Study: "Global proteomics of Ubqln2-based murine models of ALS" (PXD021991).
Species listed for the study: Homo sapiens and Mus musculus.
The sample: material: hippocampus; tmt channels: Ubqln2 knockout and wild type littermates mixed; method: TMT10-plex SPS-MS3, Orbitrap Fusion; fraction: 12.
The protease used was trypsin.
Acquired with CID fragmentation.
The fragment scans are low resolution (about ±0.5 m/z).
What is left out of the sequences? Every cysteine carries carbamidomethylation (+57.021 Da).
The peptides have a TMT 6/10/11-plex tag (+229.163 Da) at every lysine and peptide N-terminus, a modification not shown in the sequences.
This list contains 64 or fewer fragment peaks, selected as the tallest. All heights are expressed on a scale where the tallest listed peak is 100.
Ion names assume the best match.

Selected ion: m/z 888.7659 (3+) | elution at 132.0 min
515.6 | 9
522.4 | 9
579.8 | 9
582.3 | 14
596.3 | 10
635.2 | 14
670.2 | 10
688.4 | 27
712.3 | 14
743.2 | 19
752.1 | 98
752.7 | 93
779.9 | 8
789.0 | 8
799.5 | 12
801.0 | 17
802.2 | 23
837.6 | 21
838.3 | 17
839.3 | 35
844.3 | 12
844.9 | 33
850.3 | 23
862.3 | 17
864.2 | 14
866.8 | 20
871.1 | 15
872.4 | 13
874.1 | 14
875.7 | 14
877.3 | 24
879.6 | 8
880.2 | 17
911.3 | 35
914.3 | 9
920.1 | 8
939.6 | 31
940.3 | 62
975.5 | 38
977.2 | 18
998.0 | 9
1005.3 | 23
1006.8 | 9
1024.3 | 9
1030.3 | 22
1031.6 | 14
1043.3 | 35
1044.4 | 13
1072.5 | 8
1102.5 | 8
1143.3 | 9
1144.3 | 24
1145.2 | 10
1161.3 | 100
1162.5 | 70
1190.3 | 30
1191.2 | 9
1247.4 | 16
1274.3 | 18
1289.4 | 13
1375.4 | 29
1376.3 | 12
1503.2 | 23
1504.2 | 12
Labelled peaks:
635.2: y5
920.1: y8 +PTS
977.2: y9 +G
1161.3: y11 +PS
1289.4: y12 +Q
712.3: b5
914.3: b7 +SD
1043.3: b8 +E
1190.3: b9 +F
1247.4: b10 +G
1375.4: b11 +Q
688.4: b11++
752.1: b12++ +Q
801.0: b13++ +P
844.3: b14++ +S
1144.3: y11-NH3
743.2: b12-H2O++
1044.4: b8 M+1
1145.2: y11-NH3 M+1
1162.5: y11 M+1
1191.2: b9 M+1
1376.3: b11 M+1
Interpretation: NLGPTSDEFGQQPSGPTSFNNQI
Probability: 99%
Calculated mass: 2663.2666 Da
Explained intensity: 42%
Cleavages seen: 11 of 22
From protein: Synaptoporin (Synpr, Q8BGN8)
Location: 243-265
Species: Mus musculus
Order taken from the database: N1-T5, S6-D7, P16-S18, F19-I23